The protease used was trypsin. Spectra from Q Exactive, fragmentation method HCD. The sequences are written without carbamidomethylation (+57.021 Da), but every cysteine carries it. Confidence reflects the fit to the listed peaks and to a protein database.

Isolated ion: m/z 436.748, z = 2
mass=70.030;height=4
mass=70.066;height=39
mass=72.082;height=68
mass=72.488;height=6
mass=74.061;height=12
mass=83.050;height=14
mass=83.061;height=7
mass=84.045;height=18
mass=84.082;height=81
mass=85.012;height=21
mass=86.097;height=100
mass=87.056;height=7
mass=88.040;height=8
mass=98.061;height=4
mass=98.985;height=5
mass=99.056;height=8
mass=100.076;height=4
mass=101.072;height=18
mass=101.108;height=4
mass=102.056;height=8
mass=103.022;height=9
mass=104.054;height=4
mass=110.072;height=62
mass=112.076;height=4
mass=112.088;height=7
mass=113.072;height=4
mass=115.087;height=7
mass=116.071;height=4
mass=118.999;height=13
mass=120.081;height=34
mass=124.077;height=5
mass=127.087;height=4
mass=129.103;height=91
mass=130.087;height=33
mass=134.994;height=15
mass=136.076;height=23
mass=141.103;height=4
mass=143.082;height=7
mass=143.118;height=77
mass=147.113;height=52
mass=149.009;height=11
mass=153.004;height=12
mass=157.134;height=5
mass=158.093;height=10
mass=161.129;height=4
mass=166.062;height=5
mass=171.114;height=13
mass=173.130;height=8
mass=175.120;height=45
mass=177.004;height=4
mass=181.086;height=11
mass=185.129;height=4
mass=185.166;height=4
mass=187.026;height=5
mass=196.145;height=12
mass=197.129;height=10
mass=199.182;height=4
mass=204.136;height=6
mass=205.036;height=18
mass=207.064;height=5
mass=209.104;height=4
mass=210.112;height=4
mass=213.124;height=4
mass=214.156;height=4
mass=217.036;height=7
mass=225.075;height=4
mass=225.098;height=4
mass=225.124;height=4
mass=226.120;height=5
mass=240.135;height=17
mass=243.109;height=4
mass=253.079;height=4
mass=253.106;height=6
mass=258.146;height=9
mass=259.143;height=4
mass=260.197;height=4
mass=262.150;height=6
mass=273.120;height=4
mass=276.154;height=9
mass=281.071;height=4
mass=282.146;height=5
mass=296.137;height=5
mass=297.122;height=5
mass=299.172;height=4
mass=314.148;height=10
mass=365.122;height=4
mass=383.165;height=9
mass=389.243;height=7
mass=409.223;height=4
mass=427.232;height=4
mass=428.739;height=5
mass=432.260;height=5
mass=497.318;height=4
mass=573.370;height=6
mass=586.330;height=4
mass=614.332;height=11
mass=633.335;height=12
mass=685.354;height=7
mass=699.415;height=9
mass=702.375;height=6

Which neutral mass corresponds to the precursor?
Neutral mass: 871.481 Da; formula: (m/z − 1.00728) × 2.

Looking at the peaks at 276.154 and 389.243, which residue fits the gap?
The distance between the peaks is 113.089, which fits the residue mass of leucine or isoleucine (L/I), 113.084.

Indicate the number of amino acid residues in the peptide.
Its length is 8 residues.

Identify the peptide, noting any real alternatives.
AVQNAIEK, fairly high

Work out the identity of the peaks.
147.113 -> y1 | 276.154 -> y2 | 389.243 -> y3 | 702.375 -> y6 | 171.114 -> b2 | 299.172 -> b3 | 129.103 -> y1-H2O | 130.087 -> y1-NH3 | 258.146 -> y2-H2O | 685.354 -> y6-NH3 | 282.146 -> b3-NH3 | 143.118 -> a2 | 314.148 -> QNA internal | 427.232 -> QNAI internal | 72.082 -> imm(V) | 84.045 -> imm(E-H2O) | 84.082 -> imm(K-NH3) | 86.097 -> imm(L/I) | 87.056 -> imm(N) | 101.072 -> imm(Q) | 101.108 -> imm(K) | 102.056 -> imm(E)

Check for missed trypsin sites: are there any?
No.